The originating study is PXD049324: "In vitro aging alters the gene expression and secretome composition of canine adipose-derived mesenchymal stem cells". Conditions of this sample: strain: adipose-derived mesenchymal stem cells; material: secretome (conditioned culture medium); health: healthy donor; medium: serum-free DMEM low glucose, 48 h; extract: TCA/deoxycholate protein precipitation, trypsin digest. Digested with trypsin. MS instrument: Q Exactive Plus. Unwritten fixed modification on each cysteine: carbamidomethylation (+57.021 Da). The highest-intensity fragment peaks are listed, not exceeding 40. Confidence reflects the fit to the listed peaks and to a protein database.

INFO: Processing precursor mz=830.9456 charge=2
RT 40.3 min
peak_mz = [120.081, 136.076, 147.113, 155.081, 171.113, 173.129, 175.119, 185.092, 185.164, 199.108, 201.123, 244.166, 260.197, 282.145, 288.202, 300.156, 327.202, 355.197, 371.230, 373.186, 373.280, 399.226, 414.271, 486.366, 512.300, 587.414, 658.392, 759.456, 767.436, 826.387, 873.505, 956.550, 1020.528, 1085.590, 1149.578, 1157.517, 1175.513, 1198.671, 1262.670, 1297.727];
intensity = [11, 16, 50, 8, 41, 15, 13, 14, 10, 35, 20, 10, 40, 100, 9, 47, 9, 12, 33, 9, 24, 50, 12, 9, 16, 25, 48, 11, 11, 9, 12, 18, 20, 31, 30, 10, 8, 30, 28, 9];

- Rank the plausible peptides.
  PTTVIEM(ox)NGDTIIIK
Assignment confidence: 99%

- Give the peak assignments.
  y1 +K 147.11
y2 +I 260.20
y3 +I 373.28
y4 +I 486.37
y5 +T 587.41
y7 +GD 759.46
y8 +N 873.51
y9 +M(ox) 1020.53
y10 +E 1149.58
y11 +I 1262.67
b2 +PT 199.11
b3 +T 300.16
b4 +V 399.23
b5 +I 512.30
b11 1175.51
y7-H2O++ 371.23
y10-CH4SO 1085.59
y11-CH4SO 1198.67
b3-H2O 282.15
b11-H2O 1157.52
a2 171.11
int. TV-CO 173.13
int. TV 201.12

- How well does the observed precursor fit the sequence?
  The theoretical m/z is 830.9449, which gives an error of +0.8 ppm.

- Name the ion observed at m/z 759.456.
  m/z 759.456 is labelled y7, which refers to the last 7 residues (GDTIIIK), charge 1+.

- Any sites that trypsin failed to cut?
  The peptide contains none.

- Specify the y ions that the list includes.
  y1, y2, y3, y4, y5, y7, y8, y9, y10 and y11.